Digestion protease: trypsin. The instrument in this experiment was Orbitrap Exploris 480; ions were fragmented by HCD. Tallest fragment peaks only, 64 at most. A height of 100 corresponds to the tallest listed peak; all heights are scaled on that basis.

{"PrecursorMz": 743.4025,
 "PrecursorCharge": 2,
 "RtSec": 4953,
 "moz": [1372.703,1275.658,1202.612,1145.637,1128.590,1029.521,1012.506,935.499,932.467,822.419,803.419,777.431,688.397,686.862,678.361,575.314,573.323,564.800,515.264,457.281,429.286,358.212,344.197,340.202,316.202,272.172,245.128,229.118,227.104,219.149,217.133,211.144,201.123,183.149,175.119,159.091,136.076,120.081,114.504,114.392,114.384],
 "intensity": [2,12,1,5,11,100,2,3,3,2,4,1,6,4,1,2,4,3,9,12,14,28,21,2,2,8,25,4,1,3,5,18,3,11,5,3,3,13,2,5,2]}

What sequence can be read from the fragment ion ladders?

Taking the precursor at m/z 743.4025 with its charge of 2+, we get a neutral mass of 1484.790 Da.

The y series is read from the C-terminus and starts from water plus a proton (19.018):
y1 175.119: +156.101 = R
y(n) 575.314: +400.195 = residues not identified by this step
y(n) 688.397: +113.083 = L/I
y(n) 803.419: +115.022 = D
y(n) 932.467: +129.048 = E
y(n) 1029.521: +97.054 = P
y(n) 1128.590: +99.069 = V
y(n) 1275.658: +147.068 = F
y(n) 1372.703: +97.045 = P
Subtract the last y ion from the whole peptide (MH+): 113.09 = L/I

The b-ion series, read from the N-terminus, with a start of 1.007 (one proton):
b2 211.144: +210.137 = possibly L/I + P (order not shown)
b3 358.212: +147.068 = F
b4 457.281: +99.069 = V

Combined: LPFVPEDL[400.195 Da]R. These steps give only the mass of each gap. Read L as L or I.

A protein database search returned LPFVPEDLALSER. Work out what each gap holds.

400.195 = ALSE (calculated 400.196)
Its calculated mass is 1484.787 Da, and the precursor gives 1484.790.

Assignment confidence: very strong
Annotated peaks:
* 120.081 = immonium F
* 175.119 = y1
* 183.149 = a2
* 201.123 = internal-LS
* 211.144 = b2
* 217.133 = internal-PF-28
* 227.104 = internal-PE
* 229.118 = internal-DL
* 245.128 = internal-PF
* 340.202 = b3-18
* 344.197 = internal-PFV
* 358.212 = b3
* 429.286 = a4
* 457.281 = b4
* 515.264 = y9(2+)
* 564.800 = y10(2+)
* 575.314 = y5
* 686.862 = y12(2+)
* 688.397 = y6
* 803.419 = y7
* 932.467 = y8
* 1029.521 = y9
* 1128.590 = y10
* 1275.658 = y11
* 1372.703 = y12